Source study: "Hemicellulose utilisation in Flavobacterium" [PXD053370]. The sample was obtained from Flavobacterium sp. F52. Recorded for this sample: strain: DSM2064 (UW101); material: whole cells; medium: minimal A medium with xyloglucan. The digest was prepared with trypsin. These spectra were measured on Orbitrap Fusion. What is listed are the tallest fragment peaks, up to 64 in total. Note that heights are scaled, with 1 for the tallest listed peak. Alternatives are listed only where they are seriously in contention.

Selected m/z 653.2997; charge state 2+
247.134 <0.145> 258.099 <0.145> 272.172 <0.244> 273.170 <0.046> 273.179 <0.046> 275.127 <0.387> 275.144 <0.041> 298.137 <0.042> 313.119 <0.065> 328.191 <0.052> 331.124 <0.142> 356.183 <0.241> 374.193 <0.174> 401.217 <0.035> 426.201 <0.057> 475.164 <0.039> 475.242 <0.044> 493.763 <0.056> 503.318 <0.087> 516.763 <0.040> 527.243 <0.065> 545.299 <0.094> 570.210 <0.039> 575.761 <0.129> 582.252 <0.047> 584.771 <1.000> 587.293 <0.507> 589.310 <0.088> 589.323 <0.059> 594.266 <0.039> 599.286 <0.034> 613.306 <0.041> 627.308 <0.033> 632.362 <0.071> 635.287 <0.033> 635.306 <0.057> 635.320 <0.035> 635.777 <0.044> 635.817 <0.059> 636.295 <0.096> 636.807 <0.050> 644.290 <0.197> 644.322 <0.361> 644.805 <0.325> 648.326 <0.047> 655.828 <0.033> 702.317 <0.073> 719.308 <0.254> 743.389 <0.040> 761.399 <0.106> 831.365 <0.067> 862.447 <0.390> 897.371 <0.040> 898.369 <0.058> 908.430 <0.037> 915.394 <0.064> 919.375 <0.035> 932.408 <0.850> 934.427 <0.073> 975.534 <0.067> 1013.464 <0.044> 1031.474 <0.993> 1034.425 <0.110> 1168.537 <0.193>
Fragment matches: 272.172 = y2 +PR; 401.217 = y3 +E; 587.293 = y4 +W; 702.317 = y5 +D; 831.365 = y6 +E; 932.408 = y7 +T; 1031.474 = y8 +V; 1168.537 = y9 +H; 584.771 = y9++; 275.127 = b2 +HH; 374.193 = b3 +V; 475.242 = b4 +T; 719.308 = b6 +ED; 1034.425 = b8 +WE; 915.394 = y7-NH3; 1013.464 = y8-H2O; 575.761 = y9-H2O++; 356.183 = b3-H2O; 247.134 = a2; 644.290 = p-H2O++
Peptide: HHVTEDWEPR
Match confidence: 0.99
Elemental formula: C57H80N18O18
Mass error: -3.8 ppm
Matched intensity: 62%
Bonds covered: 8 of 9
Probable second peptide in the scan: ESNLTEEDLKK (2+), giving 331.124 = b3; 503.318 = y4; 632.362 = y5; 761.399 = y6; 862.447 = y7; 975.534 = y8